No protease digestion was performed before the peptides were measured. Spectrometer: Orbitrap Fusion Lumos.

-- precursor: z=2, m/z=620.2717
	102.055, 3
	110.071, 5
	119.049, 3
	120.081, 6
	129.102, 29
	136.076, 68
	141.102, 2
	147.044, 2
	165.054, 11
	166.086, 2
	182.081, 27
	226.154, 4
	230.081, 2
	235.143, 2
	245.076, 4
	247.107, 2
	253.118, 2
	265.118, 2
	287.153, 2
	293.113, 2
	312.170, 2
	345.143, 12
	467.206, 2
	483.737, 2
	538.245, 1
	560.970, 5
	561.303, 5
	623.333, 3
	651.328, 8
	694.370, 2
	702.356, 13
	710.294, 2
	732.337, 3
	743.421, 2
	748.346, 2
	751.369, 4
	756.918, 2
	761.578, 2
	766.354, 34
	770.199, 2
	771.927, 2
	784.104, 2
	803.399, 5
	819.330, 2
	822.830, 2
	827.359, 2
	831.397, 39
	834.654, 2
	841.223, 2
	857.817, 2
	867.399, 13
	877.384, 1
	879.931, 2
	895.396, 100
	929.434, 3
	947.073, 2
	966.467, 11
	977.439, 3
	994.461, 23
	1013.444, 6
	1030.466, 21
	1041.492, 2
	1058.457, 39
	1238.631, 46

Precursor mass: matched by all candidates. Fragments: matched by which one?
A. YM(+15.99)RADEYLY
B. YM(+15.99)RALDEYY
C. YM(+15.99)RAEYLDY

YM(+15.99)RALDEYY, listed as B. Matching b and y ions: 5 for A, 9 for B and 5 for C.

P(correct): 99%
Matched peaks:
102.055	immonium E
136.076	immonium Y
182.081	y1
245.076	int DE
247.107	b2-CH4SO
265.118	int EY-CO
293.113	int EY
345.143	y2
467.206	b3
538.245	b4
623.333	a5
651.328	b5
702.356	b6-CH4SO
748.346	b6-H2O
766.354	b6
831.397	b7-CH4SO
867.399	a7
877.384	b7-H2O
895.396	b7
929.434	y7
994.461	b8-CH4SO
1030.466	a8
1058.457	b8